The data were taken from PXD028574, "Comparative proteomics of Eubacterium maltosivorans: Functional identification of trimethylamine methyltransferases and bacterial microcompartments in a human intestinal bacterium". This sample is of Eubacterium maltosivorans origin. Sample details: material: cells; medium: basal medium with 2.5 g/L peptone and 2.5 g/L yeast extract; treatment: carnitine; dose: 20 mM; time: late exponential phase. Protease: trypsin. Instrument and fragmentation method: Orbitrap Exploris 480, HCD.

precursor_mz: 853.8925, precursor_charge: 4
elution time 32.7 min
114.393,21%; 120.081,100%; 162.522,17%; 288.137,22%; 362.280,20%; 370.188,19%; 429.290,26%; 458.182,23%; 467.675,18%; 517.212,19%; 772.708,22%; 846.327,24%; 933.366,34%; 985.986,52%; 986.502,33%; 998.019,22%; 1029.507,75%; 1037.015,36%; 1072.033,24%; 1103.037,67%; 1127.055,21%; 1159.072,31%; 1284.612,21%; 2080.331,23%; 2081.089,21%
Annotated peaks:
985.986,y17 2+
1029.507,y18 2+
1103.037,y19 2+
288.137,b2
846.327,b7
933.366,b8
120.081,imm. F
Putative IDs:
#1 LC[Propionamide]EEGENSFQFSYEDDM[Oxidation]SIKDKINAIATK	possible, 40%
Observed mass: 3411.541 Da